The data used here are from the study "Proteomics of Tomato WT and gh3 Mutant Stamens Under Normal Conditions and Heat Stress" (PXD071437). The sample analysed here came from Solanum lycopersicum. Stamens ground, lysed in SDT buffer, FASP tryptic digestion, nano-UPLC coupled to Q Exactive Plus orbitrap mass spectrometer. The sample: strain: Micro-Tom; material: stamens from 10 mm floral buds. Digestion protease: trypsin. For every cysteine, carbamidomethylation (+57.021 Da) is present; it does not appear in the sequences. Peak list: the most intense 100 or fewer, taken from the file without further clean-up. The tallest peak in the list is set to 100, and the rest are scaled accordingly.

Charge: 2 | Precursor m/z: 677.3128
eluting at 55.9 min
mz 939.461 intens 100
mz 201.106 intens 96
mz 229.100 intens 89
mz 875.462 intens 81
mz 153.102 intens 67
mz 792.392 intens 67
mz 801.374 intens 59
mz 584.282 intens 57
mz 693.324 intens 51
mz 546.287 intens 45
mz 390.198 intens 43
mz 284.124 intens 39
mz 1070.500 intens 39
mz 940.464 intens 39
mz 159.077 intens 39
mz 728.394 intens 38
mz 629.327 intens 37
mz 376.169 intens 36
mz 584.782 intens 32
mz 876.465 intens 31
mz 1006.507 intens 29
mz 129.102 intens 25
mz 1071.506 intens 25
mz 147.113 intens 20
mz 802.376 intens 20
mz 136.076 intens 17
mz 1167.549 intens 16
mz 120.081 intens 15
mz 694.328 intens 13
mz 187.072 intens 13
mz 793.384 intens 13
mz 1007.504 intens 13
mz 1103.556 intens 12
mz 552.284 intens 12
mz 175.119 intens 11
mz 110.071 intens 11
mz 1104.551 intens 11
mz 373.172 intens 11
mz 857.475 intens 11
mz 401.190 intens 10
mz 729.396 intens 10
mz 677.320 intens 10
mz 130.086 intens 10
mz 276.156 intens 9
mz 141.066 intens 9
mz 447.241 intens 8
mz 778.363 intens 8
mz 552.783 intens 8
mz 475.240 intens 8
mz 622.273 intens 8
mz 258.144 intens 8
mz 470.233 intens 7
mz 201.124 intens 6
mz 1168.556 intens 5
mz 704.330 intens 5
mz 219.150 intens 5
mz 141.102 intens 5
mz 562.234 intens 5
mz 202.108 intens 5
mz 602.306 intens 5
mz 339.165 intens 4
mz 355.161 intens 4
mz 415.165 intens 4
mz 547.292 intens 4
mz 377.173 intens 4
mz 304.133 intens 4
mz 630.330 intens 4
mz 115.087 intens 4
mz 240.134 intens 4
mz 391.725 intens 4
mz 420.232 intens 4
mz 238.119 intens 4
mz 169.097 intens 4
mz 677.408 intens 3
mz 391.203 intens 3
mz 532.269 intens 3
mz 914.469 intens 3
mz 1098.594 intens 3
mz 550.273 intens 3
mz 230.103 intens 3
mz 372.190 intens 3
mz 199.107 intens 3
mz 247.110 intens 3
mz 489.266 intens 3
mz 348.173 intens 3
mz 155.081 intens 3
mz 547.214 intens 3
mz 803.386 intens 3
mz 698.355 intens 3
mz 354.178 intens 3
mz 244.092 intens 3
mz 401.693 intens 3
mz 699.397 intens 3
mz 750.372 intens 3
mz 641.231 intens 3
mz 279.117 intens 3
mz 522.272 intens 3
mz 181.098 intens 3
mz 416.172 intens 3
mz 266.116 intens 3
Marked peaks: 147.113 -> y1 +K; 276.156 -> y2 +E; 390.198 -> y3 +N; 489.266 -> y4 +V; 546.287 -> y5 +G; 693.324 -> y6 +M[Oxidation]; 792.392 -> y7 +V; 939.461 -> y8 +F; 470.233 -> y8^2; 1070.500 -> y9 +M; 1167.549 -> y10 +P; 584.282 -> y10^2; 187.072 -> b2 +DA; 284.124 -> b3 +P; 415.165 -> b4 +M; 562.234 -> b5 +F; 129.102 -> y1-H2O; 130.086 -> y1-NH3; 258.144 -> y2-H2O; 372.190 -> y3-H2O; 373.172 -> y3-NH3; 629.327 -> y6-CH4SO; 728.394 -> y7-CH4SO; 875.462 -> y8-CH4SO; 1006.507 -> y9-CH4SO; 1103.556 -> y10-CH4SO; 552.284 -> y10-CH4SO^2; 266.116 -> b3-H2O; 159.077 -> a2; 141.102 -> internal AP-CO; 169.097 -> internal AP; 201.106 -> internal PM-CO; 229.100 -> internal PM; 244.092 -> internal NE; 247.110 -> internal VM[Oxidation]; 279.117 -> internal MF; 304.133 -> internal VM[Oxidation]G; 376.169 -> internal PMF; 475.240 -> internal PMFV; 622.273 -> internal PMFVM[Oxidation]; 120.081 -> immonium F; 202.108 -> internal PM-CO isotope; 230.103 -> internal PM isotope; 377.173 -> internal PMF isotope; 391.203 -> y3 isotope; 416.172 -> b4 isotope; 547.292 -> y5 isotope; 552.783 -> y10-CH4SO^2 isotope; 584.782 -> y10^2 isotope; 630.330 -> y6-CH4SO isotope; 694.328 -> y6 isotope; 729.396 -> y7-CH4SO isotope; 876.465 -> y8-CH4SO isotope; 940.464 -> y8 isotope; 1007.504 -> y9-CH4SO isotope; 1071.506 -> y9 isotope; 1104.551 -> y10-CH4SO isotope; 1168.556 -> y10 isotope
Putative peptide: DAPMFVM[Oxidation]GVNEK [99%]
PTMs: oxidation on M7 | Precursor mass error: +0.4 ppm | Share of listed intensity explained: 79% | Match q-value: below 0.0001